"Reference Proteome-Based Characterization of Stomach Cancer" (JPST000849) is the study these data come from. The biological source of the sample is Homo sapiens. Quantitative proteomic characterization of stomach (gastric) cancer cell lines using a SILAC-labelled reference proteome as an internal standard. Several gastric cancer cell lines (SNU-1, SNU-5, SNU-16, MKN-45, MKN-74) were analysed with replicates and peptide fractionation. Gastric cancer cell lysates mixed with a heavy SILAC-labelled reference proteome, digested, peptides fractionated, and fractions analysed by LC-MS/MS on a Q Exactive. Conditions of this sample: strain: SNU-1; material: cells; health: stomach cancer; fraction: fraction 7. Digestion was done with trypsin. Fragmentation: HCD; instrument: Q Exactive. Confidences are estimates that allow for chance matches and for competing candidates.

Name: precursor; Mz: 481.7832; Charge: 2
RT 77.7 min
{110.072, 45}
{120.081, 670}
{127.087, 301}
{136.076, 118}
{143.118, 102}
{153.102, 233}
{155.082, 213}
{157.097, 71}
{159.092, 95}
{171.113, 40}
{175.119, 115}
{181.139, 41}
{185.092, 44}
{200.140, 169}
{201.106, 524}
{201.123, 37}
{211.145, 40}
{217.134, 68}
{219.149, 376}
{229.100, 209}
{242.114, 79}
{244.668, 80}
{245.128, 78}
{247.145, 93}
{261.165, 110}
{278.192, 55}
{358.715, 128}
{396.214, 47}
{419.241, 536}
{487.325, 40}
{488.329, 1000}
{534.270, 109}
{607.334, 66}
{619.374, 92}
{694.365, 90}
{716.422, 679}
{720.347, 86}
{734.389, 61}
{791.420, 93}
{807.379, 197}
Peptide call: VFPMPLPR(+6) (0.99)
Calculated mass: 961.5515 Da; Mass error: +0.4 ppm; Bonds covered: 5 of 7; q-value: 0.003; Protein: Condensin complex subunit 2 (NCAPH, Q15003); Position in protein: 33-40; Species: Homo sapiens; Precursor neutral mass: 961.552 Da
Marked peaks: 181.139 [y1]; 278.192 [y2]; 488.329 [y4]; 244.668 [y4^2+]; 619.374 [y5]; 716.422 [y6]; 358.715 [y6^2+]; 247.145 [b2]; 261.165 [y2-NH3]; 219.149 [a2]; 201.106 [PM-CO internal]; 211.145 [PL internal]; 217.134 [FP-CO internal]; 229.100 [PM internal]; 245.128 [FP internal]; 120.081 [imm F]